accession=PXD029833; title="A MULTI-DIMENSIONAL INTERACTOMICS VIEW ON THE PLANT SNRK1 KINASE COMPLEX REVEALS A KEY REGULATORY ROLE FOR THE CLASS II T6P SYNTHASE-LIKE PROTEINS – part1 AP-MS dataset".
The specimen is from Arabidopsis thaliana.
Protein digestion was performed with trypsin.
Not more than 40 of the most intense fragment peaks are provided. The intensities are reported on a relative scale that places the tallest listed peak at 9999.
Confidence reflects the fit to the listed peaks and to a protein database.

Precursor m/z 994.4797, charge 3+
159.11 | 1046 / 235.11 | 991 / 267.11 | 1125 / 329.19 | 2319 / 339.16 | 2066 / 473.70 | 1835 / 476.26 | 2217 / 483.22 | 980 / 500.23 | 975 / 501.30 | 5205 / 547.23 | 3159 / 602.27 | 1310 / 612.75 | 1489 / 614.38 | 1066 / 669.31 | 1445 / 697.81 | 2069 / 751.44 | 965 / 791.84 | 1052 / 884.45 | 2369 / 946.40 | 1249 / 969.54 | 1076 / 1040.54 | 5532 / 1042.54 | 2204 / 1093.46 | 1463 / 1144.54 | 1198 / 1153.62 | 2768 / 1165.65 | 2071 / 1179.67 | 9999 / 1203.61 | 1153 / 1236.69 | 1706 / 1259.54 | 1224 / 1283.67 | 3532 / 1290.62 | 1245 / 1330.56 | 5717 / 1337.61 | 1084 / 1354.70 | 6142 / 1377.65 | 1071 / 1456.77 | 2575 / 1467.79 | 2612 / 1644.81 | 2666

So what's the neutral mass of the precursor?
Multiplying (m/z − 1.00728) by 3 gives a neutral mass of 2980.417 Da.

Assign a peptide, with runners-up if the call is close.
EHHDDLAQFMLGMGYATEALHLPGISK, probability 98%

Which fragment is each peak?
267.11 → b(2)
473.70 → b(8)^2
501.30 → y(5)
547.23 → b(9)^2
612.75 → b(10)^2
614.38 → y(6)
669.31 → b(11)^2
697.81 → b(12)^2
751.44 → y(7)
791.84 → b(14)^2
946.40 → b(8)
1093.46 → b(9)
1165.65 → y(11)
1236.69 → y(12)
1456.77 → y(14)
1644.81 → y(16)

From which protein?
Transducin/WD40 repeat-like superfamily protein (TWD40-2, F4KIH8), residues 923 to 949 (not unique: other genes encoding it, 6).